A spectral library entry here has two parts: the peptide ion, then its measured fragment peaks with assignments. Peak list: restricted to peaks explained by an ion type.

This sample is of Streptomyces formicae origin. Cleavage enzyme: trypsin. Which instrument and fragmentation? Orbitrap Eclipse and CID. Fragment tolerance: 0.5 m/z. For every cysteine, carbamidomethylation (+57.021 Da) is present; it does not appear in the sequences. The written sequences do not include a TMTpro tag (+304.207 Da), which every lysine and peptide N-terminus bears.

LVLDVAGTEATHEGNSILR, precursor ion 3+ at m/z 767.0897
418.3 12 b1
463.2 19 y8 2+
513.8 9 y9 2+
517.3 16 b2
549.3 15 y10 2+
593.0 27 b9-H2O 2+
613.7 15 y11 2+
630.4 10 b3
659.4 52 y6
660.5 13 y6 iso1
687.9 10 b11 2+
728.4 11 y14 2+
745.5 100 b4
778.0 11 y15 2+
788.4 58 y7
789.4 11 y7 iso1
821.0 44 b13 2+
844.5 26 b5
915.6 33 b6
916.4 9 b6 iso1
925.5 55 y8
926.4 14 y8 iso1
972.6 15 b7
1006.4 10 b17 2+
1026.5 42 y9
1027.5 16 y9 iso1
1063.5 23 b18 2+
1097.5 31 y10
1098.4 11 y10 iso1
1202.7 9 b9
1226.5 11 y11
1374.7 14 b11
1384.6 13 y13
P(correct): 99%

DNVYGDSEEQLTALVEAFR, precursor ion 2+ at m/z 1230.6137
393.2 5 y3
420.2 11 b1
522.2 7 y4
534.3 6 b2
605.4 7 a3
621.4 6 y5
633.3 18 b3
734.6 5 y6
796.4 20 b4
805.5 8 y7
853.4 6 b5
906.5 17 y8
968.5 69 b6
969.5 14 b6 iso1
1019.7 14 y9
1147.7 17 y10
1148.5 6 y10 iso1
1167.5 5 b8-NH3
1184.6 17 b8
1185.4 9 b8 iso1
1276.7 17 y11
1277.6 5 y11 iso1
1313.6 15 b9
1441.6 12 b10
1442.7 4 b10 iso1
1474.7 6 y13-H2O
1492.8 100 y13
1493.8 33 y13 iso1
1554.7 12 b11
1607.8 9 y14
1655.8 7 b12
1664.8 28 y15
1665.8 13 y15 iso1
1708.7 6 b13-H2O
1726.7 9 b13
1827.9 33 y16
1828.9 13 y16 iso1
1839.8 9 b14
1926.8 5 y17
1938.9 8 b15
P(correct): 99%